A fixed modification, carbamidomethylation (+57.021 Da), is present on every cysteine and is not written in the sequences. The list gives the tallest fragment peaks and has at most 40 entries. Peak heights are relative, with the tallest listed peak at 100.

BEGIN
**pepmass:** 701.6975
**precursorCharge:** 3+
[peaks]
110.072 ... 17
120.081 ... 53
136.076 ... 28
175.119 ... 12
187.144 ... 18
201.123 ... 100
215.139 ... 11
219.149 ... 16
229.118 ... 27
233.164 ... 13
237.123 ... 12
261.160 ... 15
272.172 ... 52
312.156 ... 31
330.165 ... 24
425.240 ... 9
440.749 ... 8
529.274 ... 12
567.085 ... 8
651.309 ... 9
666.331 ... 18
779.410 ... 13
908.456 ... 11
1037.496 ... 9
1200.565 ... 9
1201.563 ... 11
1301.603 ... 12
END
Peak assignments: 175.119 y1, 272.172 y2, 529.274 y4, 666.331 y5, 779.410 y6, 908.456 y7, 1037.496 y8, 1200.565 y9, 1301.603 y10, 651.309 y10++, 229.118 b2, 330.165 b3, 312.156 b3-H2O, 425.240 b4-H2O, 201.123 a2, 187.144 internal-LT-CO, 215.139 internal-LT, 233.164 internal-LF-CO, 261.160 internal-LF, 110.072 H immonium, 120.081 F immonium, 136.076 Y immonium, 1201.563 y9 M+1
Ranking: {"DLTLLFVTYEELHQEPR": "99%"}
Precursor error: +1.1 ppm; Cleavages seen: 11 of 16; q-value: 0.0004; Order taken from the database: D1-L2, L4-V7, Q14-E15

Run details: Taxon: Rattus norvegicus. Recorded for this sample: method: nanoLC-MS/MS, data-dependent acquisition, label-free. The protein sample was treated with trypsin for digestion.